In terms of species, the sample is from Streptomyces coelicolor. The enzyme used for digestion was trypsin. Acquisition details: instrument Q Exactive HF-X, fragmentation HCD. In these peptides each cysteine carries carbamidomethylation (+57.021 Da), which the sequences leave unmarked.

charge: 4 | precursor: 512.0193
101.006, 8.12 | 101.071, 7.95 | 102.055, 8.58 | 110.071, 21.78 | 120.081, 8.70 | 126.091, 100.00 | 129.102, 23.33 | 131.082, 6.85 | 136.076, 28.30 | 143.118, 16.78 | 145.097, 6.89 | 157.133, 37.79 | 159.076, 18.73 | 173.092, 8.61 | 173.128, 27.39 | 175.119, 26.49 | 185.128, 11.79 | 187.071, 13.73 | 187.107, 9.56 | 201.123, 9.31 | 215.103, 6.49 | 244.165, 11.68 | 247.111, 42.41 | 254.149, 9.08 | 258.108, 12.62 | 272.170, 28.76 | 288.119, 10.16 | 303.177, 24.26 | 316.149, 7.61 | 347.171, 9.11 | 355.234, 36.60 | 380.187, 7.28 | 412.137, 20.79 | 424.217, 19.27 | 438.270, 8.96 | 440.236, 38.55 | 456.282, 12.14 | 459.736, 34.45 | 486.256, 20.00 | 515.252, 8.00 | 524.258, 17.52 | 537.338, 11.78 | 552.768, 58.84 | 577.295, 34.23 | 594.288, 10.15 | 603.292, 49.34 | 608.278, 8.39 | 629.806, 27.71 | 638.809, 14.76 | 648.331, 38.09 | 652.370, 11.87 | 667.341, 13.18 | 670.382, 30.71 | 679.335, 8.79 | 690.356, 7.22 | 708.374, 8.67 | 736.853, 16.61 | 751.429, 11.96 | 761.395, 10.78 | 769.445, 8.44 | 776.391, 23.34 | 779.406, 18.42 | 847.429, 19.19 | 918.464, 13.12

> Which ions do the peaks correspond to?
101.071 imm Q | 102.055 imm E | 110.071 imm H | 126.091 imm K(ac)-NH3 | 131.082 internal-TG-CO | 143.118 imm K(ac) | 145.097 internal-AT-CO | 157.133 a2 | 159.076 internal-TG | 173.092 internal-AT | 173.128 internal-TV-CO | 175.119 y1 | 185.128 b2 | 187.071 internal-GE | 187.107 internal-VD-CO | 201.123 internal-TV | 215.103 internal-VD | 258.108 internal-GEA | 288.119 internal-TGE | 303.177 y2 | 316.149 internal-TVD | 355.234 b3 | 380.187 y6-NH3++ | 424.217 y7++ | 438.270 b4-H2O | 440.236 y3 | 456.282 b4 | 459.736 y8++ | 486.256 internal-K(+42.01)TVD | 515.252 y9-H2O++ | 524.258 y9++ | 537.338 b5-H2O | 552.768 y10++ | 577.295 y4 | 594.288 y11-H2O++ | 603.292 y11++ | 629.806 y12-H2O++ | 638.809 y12++ | 648.331 y5 | 652.370 b6-H2O | 670.382 b6 | 679.335 y13-H2O++ | 690.356 b14-H2O++ | 736.853 y14-H2O++ | 751.429 b7-H2O | 769.445 b7 | 776.391 y6 | 847.429 y7 | 918.464 y8

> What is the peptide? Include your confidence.
1. ALK(+42.01)TVDVATGEAAQAHHQR	near certain

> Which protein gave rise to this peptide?
Chorismate synthase (aroC, Q9KXQ4), residues 325 to 343.